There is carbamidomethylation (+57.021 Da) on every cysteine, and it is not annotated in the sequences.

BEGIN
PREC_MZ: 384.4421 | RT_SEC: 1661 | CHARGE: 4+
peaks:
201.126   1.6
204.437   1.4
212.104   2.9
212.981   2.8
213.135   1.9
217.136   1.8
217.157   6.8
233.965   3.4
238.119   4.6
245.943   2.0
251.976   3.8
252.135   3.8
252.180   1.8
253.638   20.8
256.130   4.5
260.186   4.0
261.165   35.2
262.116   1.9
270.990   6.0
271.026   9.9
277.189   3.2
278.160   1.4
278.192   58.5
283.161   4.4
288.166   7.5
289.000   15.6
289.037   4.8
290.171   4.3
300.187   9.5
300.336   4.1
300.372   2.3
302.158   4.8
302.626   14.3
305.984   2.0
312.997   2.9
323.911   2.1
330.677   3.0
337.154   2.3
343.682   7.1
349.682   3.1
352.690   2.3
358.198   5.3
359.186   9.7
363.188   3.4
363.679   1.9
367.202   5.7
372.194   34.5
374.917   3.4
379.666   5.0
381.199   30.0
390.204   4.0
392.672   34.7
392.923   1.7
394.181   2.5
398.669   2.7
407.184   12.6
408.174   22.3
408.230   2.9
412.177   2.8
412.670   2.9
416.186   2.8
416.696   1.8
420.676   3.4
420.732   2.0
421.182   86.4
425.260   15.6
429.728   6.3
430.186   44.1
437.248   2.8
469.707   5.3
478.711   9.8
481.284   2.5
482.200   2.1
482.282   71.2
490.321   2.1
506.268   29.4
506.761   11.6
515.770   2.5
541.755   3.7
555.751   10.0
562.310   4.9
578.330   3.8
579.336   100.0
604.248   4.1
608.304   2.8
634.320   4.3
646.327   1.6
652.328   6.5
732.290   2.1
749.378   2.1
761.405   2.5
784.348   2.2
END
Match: HR[+6.0201]HS[+79.9663]PTGPPGFPR[+6.0201] (very high)
Modifications: a heavy SILAC label on R2, phosphorylation on S4 and a heavy SILAC label on R13; Chemical formula: C52[13C]12H96N23O19P; Calculated monoisotopic mass: 1533.7393 Da; Precursor mass error: -0.0 ppm; Backbone bonds with an ion: 8 of 12; Source protein: RNA-binding protein 10 (RBM10, P98175); Protein positions: 86-98; Order not shown by the fragments: H1-R2, P5-G7, P12-R13
Peak assignments: 213.14 y3^2+ | 238.12 PTG-18 internal | 252.14 GPP internal | 253.64 b4-98^2+ | 256.13 PTG internal | 261.17 y2-17 | 278.19 y2 | 283.16 b2-17 | 290.17 y5^2+ | 300.19 b2 | 302.63 b4^2+ | 352.69 b6-98^2+ | 381.20 b7-98^2+ | 392.67 b6-18^2+ | 408.23 y3-17 | 421.18 b7-18^2+ | 425.26 y3 | 429.73 b8-98^2+ | 430.19 b7^2+ | 437.25 b3 | 469.71 b8-18^2+ | 478.71 b8^2+ | 482.28 y4 | 506.27 b4-98 | 506.76 b10-98^2+ | 555.75 b10^2+ | 562.31 y5-17 | 579.34 y5 | 604.25 b4

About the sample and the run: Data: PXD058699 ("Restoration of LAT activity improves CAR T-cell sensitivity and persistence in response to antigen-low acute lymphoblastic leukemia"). Sample origin: Homo sapiens. The sample: strain: Jurkat (CD22BBz CAR clone) co-incubated with NALM6; material: cells; time: 15 min co-incubation; extract: phosphopeptides (TiO2 and Fe-NTA enrichment); fraction: high pH fraction 6. Protein digestion was performed with trypsin. The peptide ions were fragmented by HCD; the mass spectrometer was Q Exactive HF-X.